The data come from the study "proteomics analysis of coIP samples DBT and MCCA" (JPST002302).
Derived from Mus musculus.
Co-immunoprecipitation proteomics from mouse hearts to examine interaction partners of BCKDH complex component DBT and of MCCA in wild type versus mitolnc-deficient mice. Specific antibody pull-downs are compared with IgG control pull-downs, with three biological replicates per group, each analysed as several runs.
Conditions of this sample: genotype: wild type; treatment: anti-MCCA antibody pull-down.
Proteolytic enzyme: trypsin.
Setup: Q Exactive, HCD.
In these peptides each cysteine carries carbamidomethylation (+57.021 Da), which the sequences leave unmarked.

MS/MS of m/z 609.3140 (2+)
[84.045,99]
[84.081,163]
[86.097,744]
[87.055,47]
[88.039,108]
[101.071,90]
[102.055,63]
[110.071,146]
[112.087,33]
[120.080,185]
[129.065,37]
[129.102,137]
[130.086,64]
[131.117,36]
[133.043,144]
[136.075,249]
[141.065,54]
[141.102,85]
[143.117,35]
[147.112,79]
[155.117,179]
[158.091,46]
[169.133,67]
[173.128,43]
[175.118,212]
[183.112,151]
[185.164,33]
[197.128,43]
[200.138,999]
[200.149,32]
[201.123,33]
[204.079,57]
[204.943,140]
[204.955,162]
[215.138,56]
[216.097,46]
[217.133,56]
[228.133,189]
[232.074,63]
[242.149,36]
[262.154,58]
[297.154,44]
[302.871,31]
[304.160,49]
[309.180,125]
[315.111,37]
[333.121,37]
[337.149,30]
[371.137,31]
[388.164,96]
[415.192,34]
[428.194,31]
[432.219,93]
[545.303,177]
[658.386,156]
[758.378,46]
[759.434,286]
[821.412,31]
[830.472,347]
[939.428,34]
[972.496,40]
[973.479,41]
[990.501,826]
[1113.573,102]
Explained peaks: a2 (200.138); y8 (990.501); imm L/I (86.097); y7 (830.472); y6 (759.434); y1 (175.118); b2 (228.133); y4 (545.303); y5 (658.386); imm C(cam) (133.043); imm E-H2O (84.045); b3 (388.164); y3 (432.219); imm Q (101.071); imm E (102.055); CA internal (232.074); CA-CO internal (204.079); TL internal (215.138); y2 (304.160); a1 (87.055); y1-NH3 (158.091); TL-H2O internal (197.128); y8-NH3 (973.479); y8-H2O (972.496); CAT internal (333.121); CAT-H2O internal (315.111); LQ internal (242.149); y3-NH3 (415.192); imm R-NH3 (112.087); b3-NH3 (371.137)
Putative peptide: NICATLLQER - 90%
PTMs: only the fixed ones
Elemental formula: C50H88N16O17S
Share of listed intensity explained: 64%
Bonds covered: 8 of 9
Species: Mus musculus